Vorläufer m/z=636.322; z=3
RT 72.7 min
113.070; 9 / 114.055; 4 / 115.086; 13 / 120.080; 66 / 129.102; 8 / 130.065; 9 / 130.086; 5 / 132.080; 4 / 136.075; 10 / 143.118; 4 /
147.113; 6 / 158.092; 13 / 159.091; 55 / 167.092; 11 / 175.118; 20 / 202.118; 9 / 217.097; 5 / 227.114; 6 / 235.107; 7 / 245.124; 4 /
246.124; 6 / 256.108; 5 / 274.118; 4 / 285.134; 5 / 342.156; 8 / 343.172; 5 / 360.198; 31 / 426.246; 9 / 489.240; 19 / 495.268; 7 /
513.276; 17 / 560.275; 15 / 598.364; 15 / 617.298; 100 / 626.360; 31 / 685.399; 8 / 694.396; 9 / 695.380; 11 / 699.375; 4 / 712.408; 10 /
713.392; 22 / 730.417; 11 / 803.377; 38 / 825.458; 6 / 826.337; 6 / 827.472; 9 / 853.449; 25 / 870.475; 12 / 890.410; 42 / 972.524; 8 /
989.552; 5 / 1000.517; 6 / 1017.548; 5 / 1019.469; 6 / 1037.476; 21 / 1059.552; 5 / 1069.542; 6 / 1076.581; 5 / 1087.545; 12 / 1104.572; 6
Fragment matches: 120.080 [F immonium]; 158.092 [y1-NH3]; 159.091 [W immonium]; 175.118 [y1]; 217.097 [internal FS-H2O]; 235.107 [internal FS]; 245.124 [y4 2+]; 246.124 [internal SW-CO]; 256.108 [internal SW-H2O]; 274.118 [internal SW]; 343.172 [y3-NH3]; 360.198 [y3]; 489.240 [y4]; 560.275 [y5]; 617.298 [y6]; 803.377 [y7]; 890.410 [y8]; 1017.548 [b9]; 1019.469 [y9-H2O]; 1037.476 [y9]
Interpretation: [Carbamyl]-GRGLSLSRFSWGAEGQR
Estimated confidence: probable, 90%
Mods: carbamylation on the N-terminus; Molecular formula: C81H127N29O25; Calculated mass: 1905.9558 Da; Explained intensity: 55%; Organism: Homo sapiens; Observed mass: 1905.944 Da; Order taken from the database: G1-R8, G15-Q16

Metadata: The origin of the sample is Homo sapiens. Recorded for this sample: clinical group: histologically normal; time: adult; material: frontal cortex; extract: SDS-PAGE gel protein fractionation; method: gel fractionation, LTQ Orbitrap Elite; fraction: 22. The protein sample was treated with trypsin for digestion. MS2 fragmentation method: HCD.